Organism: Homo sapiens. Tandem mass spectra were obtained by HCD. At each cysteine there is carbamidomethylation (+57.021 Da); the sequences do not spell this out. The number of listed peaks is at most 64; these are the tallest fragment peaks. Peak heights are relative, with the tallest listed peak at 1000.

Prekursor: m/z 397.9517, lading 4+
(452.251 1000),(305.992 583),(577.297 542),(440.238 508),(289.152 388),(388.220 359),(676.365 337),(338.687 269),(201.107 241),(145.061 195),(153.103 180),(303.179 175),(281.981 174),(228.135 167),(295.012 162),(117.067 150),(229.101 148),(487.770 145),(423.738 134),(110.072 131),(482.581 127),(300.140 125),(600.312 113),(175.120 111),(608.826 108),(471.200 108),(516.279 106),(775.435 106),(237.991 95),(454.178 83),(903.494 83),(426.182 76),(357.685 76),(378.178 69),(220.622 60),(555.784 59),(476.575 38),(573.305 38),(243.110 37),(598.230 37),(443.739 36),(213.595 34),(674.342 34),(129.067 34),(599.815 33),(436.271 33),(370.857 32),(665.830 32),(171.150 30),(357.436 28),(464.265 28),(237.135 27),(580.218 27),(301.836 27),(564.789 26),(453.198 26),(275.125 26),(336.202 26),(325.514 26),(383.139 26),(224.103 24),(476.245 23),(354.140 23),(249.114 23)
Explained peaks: 175.120 (y(1)); 303.179 (y(2)); 440.238 (y(3)); 220.622 (y(3) 2+); 577.297 (y(4)); 289.152 (y(4) 2+); 676.365 (y(5)); 338.687 (y(5) 2+); 775.435 (y(6)); 388.220 (y(6) 2+); 423.738 (y(7) 2+); 903.494 (y(8)); 452.251 (y(8) 2+); 301.836 (y(8) 3+); 487.770 (y(9) 2+); 325.514 (y(9) 3+); 516.279 (y(10) 2+); 573.305 (y(11) 2+); 608.826 (y(12) 2+); 674.342 (y(13) 2+); 145.061 (b(2)); 443.739 (y(8)-NH3 2+); 564.789 (y(11)-NH3 2+); 600.312 (y(12)-NH3 2+); 665.830 (y(13)-NH3 2+); 224.103 (b(3)-H2O); 426.182 (b(5)-H2O); 598.230 (b(7)-NH3); 117.067 (a(2)); 129.067 (int. GA); 201.107 (int. PM-CO); 228.135 (int. GAV); 229.101 (int. PM); 237.135 (int. VH); 243.110 (int. ANG); 275.125 (int. HH); 300.140 (int. PMA); 336.202 (int. VVH); 471.200 (int. PMANG); 110.072 (immonium H)
Call: GSPMANGAGAVVHHQR
Match confidence: 0.99
Formula: C65H105N25O20S | Calculated monoisotopic mass: 1587.7688 Da | Explained intensity: 76% | Protein's organism: Homo sapiens | Neutral mass: 1587.778 Da | Order not fixed by the main ion series: G1-S2